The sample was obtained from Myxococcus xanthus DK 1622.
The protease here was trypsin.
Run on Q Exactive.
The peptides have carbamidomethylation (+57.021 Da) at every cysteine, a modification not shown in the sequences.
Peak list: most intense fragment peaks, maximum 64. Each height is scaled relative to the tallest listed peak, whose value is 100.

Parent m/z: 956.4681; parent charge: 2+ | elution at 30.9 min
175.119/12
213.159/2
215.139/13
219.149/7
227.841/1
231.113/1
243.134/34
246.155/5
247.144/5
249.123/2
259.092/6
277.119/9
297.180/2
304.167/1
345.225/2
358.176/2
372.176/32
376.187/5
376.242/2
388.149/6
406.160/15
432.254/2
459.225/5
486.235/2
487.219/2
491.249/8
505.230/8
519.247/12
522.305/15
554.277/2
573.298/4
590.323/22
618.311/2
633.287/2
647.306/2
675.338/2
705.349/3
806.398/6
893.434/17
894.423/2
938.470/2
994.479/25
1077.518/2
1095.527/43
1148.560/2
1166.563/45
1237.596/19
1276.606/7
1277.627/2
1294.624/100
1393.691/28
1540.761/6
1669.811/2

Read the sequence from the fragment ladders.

Precursor: m/z 956.4681; charge: 2+; neutral mass: 1910.922 Da.

The y ladder begins at 19.018 (water plus a proton) and is read from the C-terminus:
y1 175.119: +156.101 = R
y2 246.155: +71.036 = A
y3 345.225: +99.070 = V
y4 432.254: +87.029 = S
y6 590.323: +158.069 = a gap, perhaps A + S, or G + T
y7 705.349: +115.026 = D
y8 806.398: +101.049 = T
y9 893.434: +87.036 = S
y10 994.479: +101.045 = T
y11 1095.527: +101.048 = T
y12 1166.563: +71.036 = A
y13 1237.596: +71.033 = A
y14 1294.624: +57.028 = G
y15 1393.691: +99.067 = V
y16 1540.761: +147.070 = F
y17 1669.811: +129.050 = E
Final y -> MH+: 242.12 = a gap, perhaps E + L/I, or K + N, or N + Q

b series read N-terminus first; origin at a proton (1.007):
b2 243.134: +242.127 = a gap, perhaps E + L/I, or K + N
b3 372.176: +129.042 = E
b4 519.247: +147.071 = F
b5 618.311: +99.064 = V
b6 675.338: +57.027 = G

The steps fix [gap 242.127]EFVGAATTSTD[gap 158.069]SVAR, where a mass stands for residues that they leave open.

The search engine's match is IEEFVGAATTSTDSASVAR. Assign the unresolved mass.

242.127: IE, 242.127 by calculation
158.069: SA, 158.069 by calculation
Its calculated mass is 1910.922 Da, and the precursor gives 1910.922.

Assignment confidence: 99%
Labelled peaks:
* 175.119 = y1+
* 215.139 = a2+
* 219.149 = internal FV-CO
* 243.134 = b2+
* 246.155 = y2+
* 247.144 = internal FV
* 249.123 = internal EF-CO
* 259.092 = internal EE
* 277.119 = internal EF
* 304.167 = internal FVG
* 345.225 = y3+
* 358.176 = internal EFV-H2O
* 372.176 = b3+
* 376.187 = internal EFV
* 388.149 = internal EEF-H2O
* 406.160 = internal EEF
* 432.254 = y4+
* 491.249 = a4+
* 505.230 = internal EEFV
* 519.247 = b4+
* 573.298 = y6-NH3+
* 590.323 = y6+
* 618.311 = b5+
* 675.338 = b6+
* 705.349 = y7+
* 806.398 = y8+
* 893.434 = y9+
* 994.479 = y10+
* 1077.518 = y11-H2O+
* 1095.527 = y11+
* 1148.560 = y12-H2O+
* 1166.563 = y12+
* 1237.596 = y13+
* 1276.606 = y14-H2O+
* 1294.624 = y14+
* 1393.691 = y15+
* 1540.761 = y16+
* 1669.811 = y17+